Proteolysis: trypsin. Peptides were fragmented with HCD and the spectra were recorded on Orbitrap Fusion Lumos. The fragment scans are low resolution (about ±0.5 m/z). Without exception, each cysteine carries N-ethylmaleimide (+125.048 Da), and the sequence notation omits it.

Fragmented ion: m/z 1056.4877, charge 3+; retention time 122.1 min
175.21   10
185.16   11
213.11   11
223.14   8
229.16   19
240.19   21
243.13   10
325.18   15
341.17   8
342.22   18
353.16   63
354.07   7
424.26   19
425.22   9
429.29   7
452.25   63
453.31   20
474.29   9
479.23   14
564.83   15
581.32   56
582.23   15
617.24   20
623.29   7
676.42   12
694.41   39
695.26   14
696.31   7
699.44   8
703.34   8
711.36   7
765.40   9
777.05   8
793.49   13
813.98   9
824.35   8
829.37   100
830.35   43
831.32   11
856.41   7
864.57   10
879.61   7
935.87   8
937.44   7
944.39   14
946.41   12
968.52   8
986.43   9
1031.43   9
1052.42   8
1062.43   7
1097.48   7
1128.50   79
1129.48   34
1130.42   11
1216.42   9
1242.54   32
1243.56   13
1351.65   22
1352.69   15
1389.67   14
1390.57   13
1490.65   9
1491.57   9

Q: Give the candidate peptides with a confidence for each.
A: [-17.0265]-QQLVELVAEQADLEQTFNPSDPDCVDR 99%

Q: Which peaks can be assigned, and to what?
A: 175.21 y_1, 223.14 b_2-NH3, 240.19 b_2, 325.18 a_3, 353.16 b_3, 354.07 b_3 13C, 424.26 a_4, 452.25 b_4, 453.31 b_4 13C, 564.83 y_9(2+), 581.32 b_5, 582.23 b_5 13C, 617.24 y_4, 676.42 b_6-H2O, 694.41 b_6, 695.26 b_6 13C, 711.36 b_13(2+), 793.49 b_7, 829.37 y_6, 830.35 y_6 13C, 864.57 b_8, 944.39 y_7, 1031.43 y_8, 1128.50 y_9, 1129.48 y_9 13C, 1242.54 y_10, 1243.56 y_10 13C, 1389.67 y_11, 1390.57 y_11 13C, 1490.65 y_12, 1491.57 y_12 13C